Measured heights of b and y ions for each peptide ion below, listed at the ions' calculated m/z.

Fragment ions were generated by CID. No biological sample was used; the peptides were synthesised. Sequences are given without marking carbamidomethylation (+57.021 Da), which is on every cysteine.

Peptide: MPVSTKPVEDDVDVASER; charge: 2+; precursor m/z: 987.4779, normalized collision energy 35
```
mz: 328.169, int: 5 b3;
mz: 415.201, int: 2 b4;
mz: 462.231, int: 2 y4;
mz: 516.249, int: 3 b5;
mz: 561.299, int: 16 y5;
mz: 644.344, int: 15 b6;
mz: 665.810, int: 2 y12++;
mz: 676.326, int: 3 y6;
mz: 729.857, int: 4 y13++;
mz: 775.394, int: 11 y7;
mz: 780.381, int: 2 y14++;
mz: 823.897, int: 17 y15++;
mz: 840.465, int: 2 b8;
mz: 873.431, int: 6 y16++;
mz: 890.421, int: 10 y8;
mz: 921.958, int: 7 y17++;
mz: 969.507, int: 17 b9;
mz: 1005.448, int: 6 y9;
mz: 1084.534, int: 5 b10;
mz: 1134.491, int: 6 y10;
mz: 1199.561, int: 5 b11;
mz: 1233.559, int: 3 y11;
mz: 1298.630, int: 1 b12;
mz: 1330.612, int: 100 y12;
mz: 1413.657, int: 8 b13;
mz: 1458.707, int: 7 y13;
mz: 1512.725, int: 2 b14;
mz: 1559.755, int: 3 y14;
mz: 1646.787, int: 4 y15
```

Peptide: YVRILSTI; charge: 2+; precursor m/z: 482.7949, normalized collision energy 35
```
mz: 233.150, int: 23 y2;
mz: 263.139, int: 14 b2;
mz: 320.182, int: 37 y3;
mz: 323.208, int: 2 b5++;
mz: 351.729, int: 10 y6++;
mz: 366.724, int: 2 b6++;
mz: 401.263, int: 1 y7++;
mz: 417.248, int: 30 b7++;
mz: 419.240, int: 16 b3;
mz: 433.266, int: 7 y4;
mz: 532.324, int: 9 b4;
mz: 546.350, int: 10 y5;
mz: 645.408, int: 100 b5;
mz: 702.451, int: 41 y6;
mz: 732.440, int: 32 b6;
mz: 801.519, int: 2 y7;
mz: 833.488, int: 62 b7
```

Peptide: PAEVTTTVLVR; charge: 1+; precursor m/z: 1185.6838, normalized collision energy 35
```
mz: 387.271, int: 1 y3;
mz: 397.208, int: 14 b4;
mz: 486.340, int: 3 y4;
mz: 498.256, int: 5 b5;
mz: 587.388, int: 2 y5;
mz: 599.304, int: 2 b6;
mz: 688.435, int: 6 y6;
mz: 700.351, int: 3 b7;
mz: 789.483, int: 5 y7;
mz: 799.420, int: 5 b8;
mz: 888.551, int: 100 y8;
mz: 912.504, int: 10 b9;
mz: 1011.572, int: 9 b10;
mz: 1017.594, int: 5 y9;
mz: 1088.631, int: 3 y10
```